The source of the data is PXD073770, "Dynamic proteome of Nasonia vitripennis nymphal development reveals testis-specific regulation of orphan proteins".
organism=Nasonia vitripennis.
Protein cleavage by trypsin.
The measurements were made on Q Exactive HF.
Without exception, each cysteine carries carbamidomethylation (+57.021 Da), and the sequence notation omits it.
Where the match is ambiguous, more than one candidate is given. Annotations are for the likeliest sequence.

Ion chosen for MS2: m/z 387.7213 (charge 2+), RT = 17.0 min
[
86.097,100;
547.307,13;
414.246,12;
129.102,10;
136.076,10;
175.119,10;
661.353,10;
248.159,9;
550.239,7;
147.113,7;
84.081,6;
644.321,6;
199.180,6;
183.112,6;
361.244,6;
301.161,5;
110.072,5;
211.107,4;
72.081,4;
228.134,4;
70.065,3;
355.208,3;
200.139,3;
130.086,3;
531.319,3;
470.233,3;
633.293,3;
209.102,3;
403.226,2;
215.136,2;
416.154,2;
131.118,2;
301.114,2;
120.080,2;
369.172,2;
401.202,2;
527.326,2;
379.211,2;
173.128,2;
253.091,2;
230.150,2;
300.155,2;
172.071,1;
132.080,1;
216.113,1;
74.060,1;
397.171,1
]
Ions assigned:
74.060: imm. T
84.081: imm. K-17
86.097: imm. L/I
129.102: y(1)-18
130.086: y(1)-17
147.113: y(1)
172.071: int. NG
200.139: a(2)
211.107: b(2)-17
228.134: b(2)
230.150: y(2)-18
248.159: y(2)
300.155: int. GEL
301.114: int. NGE
361.244: y(3)
379.211: precursor-17^2
397.171: b(4)-17
401.202: int. GELT
547.307: y(5)
644.321: y(6)-17
661.353: y(6)
Proposed sequence: LNGELTK
Posterior probability: 0.99
Modifications: none; Precursor mass error: -0.3 ppm; Matched intensity: 65%; Organism: Nasonia vitripennis; Precursor neutral mass: 773.428 Da; Stretches of unproven order: G3-E4